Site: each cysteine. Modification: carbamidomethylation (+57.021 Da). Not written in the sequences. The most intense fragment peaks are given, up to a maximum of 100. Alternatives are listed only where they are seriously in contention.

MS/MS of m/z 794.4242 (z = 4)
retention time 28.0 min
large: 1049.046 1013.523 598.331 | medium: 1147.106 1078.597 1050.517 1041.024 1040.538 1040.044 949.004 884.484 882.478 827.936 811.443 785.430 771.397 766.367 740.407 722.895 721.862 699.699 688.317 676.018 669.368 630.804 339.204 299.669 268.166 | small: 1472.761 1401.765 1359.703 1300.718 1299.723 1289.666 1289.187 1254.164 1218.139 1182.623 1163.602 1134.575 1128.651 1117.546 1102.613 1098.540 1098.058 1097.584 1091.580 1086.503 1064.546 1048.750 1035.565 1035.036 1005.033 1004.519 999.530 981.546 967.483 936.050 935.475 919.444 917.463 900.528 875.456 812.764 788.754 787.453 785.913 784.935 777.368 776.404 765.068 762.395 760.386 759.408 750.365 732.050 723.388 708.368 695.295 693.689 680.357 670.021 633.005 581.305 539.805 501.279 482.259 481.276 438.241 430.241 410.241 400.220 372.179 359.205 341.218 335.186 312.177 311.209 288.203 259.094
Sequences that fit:
- RGAVSSFGISGTNAHVILEEAPVAAAAPAAPSR	0.99
Calculated monoisotopic mass: 3173.6582 Da | Share of listed intensity explained: 76% | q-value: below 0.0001 | Protein match: Polyketide synthase type I (MXAN_4529, Q1D3S6) | Position in protein: 442-474 | Taxon: Myxococcus xanthus | Observed mass: 3173.668 Da | Order not shown by the fragments: R1-G8, S10-H15, P31-R33
Fragment matches: [(259.094, "internal-EE"), (268.166, "internal-APV"), (299.669, "y6^2+"), (335.186, "y7^2+"), (339.204, "internal-APVA"), (359.205, "y3"), (372.179, "internal-LEE"), (410.241, "internal-PVAAA"), (430.241, "y4"), (438.241, "b9^2+"), (481.276, "internal-PVAAAA"), (501.279, "y5"), (539.805, "y12^2+"), (581.305, "y6-NH3"), (598.331, "y6"), (633.005, "b19^3+"), (669.368, "y7"), (676.018, "b20^3+"), (699.699, "b21^3+"), (721.862, "b15^2+"), (723.388, "y8-NH3"), (732.050, "b22^3+"), (740.407, "y8"), (762.395, "b8"), (765.068, "b23^3+"), (771.397, "b16^2+"), (788.754, "b24^3+"), (811.443, "y9"), (827.936, "b17^2+"), (882.478, "y10"), (884.484, "b18^2+"), (949.004, "b19^2+"), (981.546, "y11"), (1004.519, "b20-H2O^2+"), (1013.523, "b20^2+"), (1040.044, "b21-H2O^2+"), (1040.538, "b21-NH3^2+"), (1049.046, "b21^2+"), (1078.597, "y12"), (1147.106, "b23^2+"), (1182.623, "b24^2+"), (1218.139, "b25^2+"), (1289.187, "b27^2+"), (1472.761, "y31-NH3^2+")]

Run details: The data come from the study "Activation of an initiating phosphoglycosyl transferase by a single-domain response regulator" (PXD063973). The sample originates from Myxococcus xanthus DK 1622. The sample: strain: DK1622 background; material: cells. Enzyme: trypsin. The fragmentation method was HCD, and the measurements were made on Orbitrap Exploris 480.